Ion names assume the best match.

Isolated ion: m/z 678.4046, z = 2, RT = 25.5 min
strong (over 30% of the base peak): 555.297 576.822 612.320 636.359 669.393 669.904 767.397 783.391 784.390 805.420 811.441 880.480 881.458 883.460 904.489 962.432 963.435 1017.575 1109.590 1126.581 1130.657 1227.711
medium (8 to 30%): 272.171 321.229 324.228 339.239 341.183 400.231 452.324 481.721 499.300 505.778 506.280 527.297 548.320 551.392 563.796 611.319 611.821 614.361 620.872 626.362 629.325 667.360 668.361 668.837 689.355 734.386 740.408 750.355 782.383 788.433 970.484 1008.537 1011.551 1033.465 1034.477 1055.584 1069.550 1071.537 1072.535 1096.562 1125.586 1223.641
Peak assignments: y2 +RP (272.171), y4 +IY (548.320), y6 +AD (734.386), y7 +A (805.420), y8 +V (904.489), y9 +L (1017.575), y10 +L (1130.657), y11 +P (1227.711), y11^2 (614.361), b3 +KPL (339.239), b4 +L (452.324), b5 +V (551.392), b11^2 (620.872), b3-H2O (321.229), internal PLL (324.228)
Proposed peptides: {"KPLLVAADIYRP": "very strong"}
Modified residues: none
Molecular formula: C64H106N16O16
Monoisotopic mass: 1354.7973 Da
Matched intensity: 26%
Backbone bonds with an ion: 9 of 11
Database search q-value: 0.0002
Protein's organism: Myxococcus xanthus
Measured neutral mass: 1354.795 Da

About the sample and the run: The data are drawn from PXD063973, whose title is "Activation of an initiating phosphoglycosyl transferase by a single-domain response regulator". The sample was obtained from Myxococcus xanthus DK 1622. The sample: strain: DK1622 background; material: cells. The proteins had been digested by trypsin. The spectra come from Orbitrap Exploris 480, and fragmentation was by HCD.